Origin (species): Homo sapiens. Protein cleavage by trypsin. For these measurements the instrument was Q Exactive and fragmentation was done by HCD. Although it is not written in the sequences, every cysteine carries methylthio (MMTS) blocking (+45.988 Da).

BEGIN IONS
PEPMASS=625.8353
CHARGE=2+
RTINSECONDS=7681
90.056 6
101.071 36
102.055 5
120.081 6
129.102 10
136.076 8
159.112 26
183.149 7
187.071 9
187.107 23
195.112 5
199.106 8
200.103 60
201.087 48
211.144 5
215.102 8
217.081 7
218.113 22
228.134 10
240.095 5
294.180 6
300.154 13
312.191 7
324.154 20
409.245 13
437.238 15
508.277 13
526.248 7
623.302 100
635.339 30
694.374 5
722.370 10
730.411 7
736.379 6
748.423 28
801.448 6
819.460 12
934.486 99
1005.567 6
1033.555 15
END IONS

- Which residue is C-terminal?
  That is alanine (A).

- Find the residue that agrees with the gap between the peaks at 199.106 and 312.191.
  Peak-to-peak difference 113.085; matches leucine or isoleucine (L/I), residue mass 113.084.

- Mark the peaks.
  y1	90.056
y2	218.113
b2	199.106
b3	312.191
b4	409.245
b6	635.339
b7	748.423
b8	819.460
b9	934.486
b10	1033.555
y2-H2O	200.103
y2-NH3	201.087
y3-NH3	300.154
b3-H2O	294.180
b7-H2O	730.411
b8-H2O	801.448
a10	1005.567
internal-PL-CO	183.149
internal-AD	187.071
internal-DV-CO	187.107
internal-PP	195.112
internal-PL	211.144
internal-DV	215.102
internal-VQ	228.134
internal-PPE	324.154
internal-LPPE	437.238
internal-PPELA	508.277
internal-PELAD	526.248
internal-PPELAD	623.302
Q immonium	101.071
E immonium	102.055

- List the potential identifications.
  TPLPPELADVQA (almost certain, 99%)

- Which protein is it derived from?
  Zinc finger protein 706 (ZNF706, Q9Y5V0), residues 65 to 76.

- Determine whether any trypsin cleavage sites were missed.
  The peptide contains none.

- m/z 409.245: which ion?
  m/z 409.245 = b4; the first 4 residues (TPLP), charge 1+.